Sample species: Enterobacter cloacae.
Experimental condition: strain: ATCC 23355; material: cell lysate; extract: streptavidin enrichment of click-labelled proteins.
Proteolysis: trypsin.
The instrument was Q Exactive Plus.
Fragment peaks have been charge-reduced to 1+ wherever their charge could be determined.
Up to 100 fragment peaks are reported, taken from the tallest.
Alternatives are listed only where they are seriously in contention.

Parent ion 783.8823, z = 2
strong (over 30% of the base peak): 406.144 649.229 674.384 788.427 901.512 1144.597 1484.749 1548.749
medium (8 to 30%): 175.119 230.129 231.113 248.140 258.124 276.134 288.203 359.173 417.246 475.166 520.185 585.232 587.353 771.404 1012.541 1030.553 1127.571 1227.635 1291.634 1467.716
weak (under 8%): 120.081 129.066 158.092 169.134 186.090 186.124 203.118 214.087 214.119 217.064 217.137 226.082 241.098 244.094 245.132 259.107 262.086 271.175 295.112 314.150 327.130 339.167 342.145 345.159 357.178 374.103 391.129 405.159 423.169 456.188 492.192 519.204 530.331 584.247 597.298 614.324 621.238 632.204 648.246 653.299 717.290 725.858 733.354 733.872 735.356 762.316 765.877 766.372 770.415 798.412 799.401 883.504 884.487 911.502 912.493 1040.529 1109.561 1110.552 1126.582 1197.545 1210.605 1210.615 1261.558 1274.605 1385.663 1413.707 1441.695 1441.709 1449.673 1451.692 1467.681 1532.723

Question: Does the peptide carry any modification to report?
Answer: Affirmative: oxidation on M3.

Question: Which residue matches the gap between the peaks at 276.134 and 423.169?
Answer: The gap comes to 147.035. The residue that fits is methionine (M) with oxidation, residue mass 147.035.

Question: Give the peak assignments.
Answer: 120.081 F immonium; 158.092 y1-17; 175.119 y1; 226.082 int NE-18; 244.094 int NE; 248.140 a2; 258.124 b2-18; 259.107 b2-17; 262.086 int M(ox)N; 271.175 y2-17; 276.134 b2; 288.203 y2; 295.112 int FM(ox); 339.167 int NEL-18; 357.178 int NEL; 359.173 b3-64; 391.129 int M(ox)NE; 405.159 b3-18; 406.144 b3-17; 417.246 y3; 423.169 b3; 519.204 b4-18; 520.185 b4-17; 530.331 y4; 587.353 y5; 648.246 b5-18; 649.229 b5-17; 674.384 y6; 762.316 b6-17; 770.415 y7-18; 771.404 y7-17; 788.427 y7; 883.504 y8-18; 884.487 y8-17; 901.512 y8; 1012.541 y9-18; 1030.553 y9; 1126.582 y10-18; 1127.571 y10-17; 1144.597 y10; 1227.635 y11-64; 1261.558 b11-18; 1274.605 y11-17; 1291.634 y11

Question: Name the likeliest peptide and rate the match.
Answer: QFM(ox)NELNSGLELR
Match probability: 99%

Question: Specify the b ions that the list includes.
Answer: b2 and b3.

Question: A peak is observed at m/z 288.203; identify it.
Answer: m/z 288.203 is y2: the last 2 residues (LR), charge 1+.

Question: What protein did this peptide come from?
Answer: Cytidine deaminase (cdd, A0A7H8UF76), residues 134 to 146.